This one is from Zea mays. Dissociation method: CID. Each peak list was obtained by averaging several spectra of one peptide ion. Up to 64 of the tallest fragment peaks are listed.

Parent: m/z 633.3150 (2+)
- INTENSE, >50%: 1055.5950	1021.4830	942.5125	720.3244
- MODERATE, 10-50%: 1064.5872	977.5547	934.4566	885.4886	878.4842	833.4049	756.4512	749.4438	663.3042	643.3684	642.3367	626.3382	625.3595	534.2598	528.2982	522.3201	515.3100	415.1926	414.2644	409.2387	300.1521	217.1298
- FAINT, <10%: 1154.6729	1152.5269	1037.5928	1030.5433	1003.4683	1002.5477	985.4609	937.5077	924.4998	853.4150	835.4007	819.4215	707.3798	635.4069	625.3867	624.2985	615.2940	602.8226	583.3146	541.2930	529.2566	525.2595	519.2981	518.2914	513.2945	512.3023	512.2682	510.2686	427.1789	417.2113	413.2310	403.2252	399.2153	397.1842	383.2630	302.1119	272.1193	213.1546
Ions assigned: 403.23 y3 +IDR, 534.26 y4 +M, 663.30 y5 +E, 720.32 y6 +G, 833.40 y7 +I, 417.21 y7^2, 934.46 y8 +T, 1021.48 y9 +S, 1152.53 y10 +M, 1003.47 y9-H2O, 415.19 b4-H2O, 217.13 a2, 624.30 p-H2O^2, 300.15 internal IGE
Call: LMSTIGEMIDR (0.99)
Modifications: none; Calculated mass: 1264.6155 Da; Explained intensity: 32%; Order taken from the database: I9-R11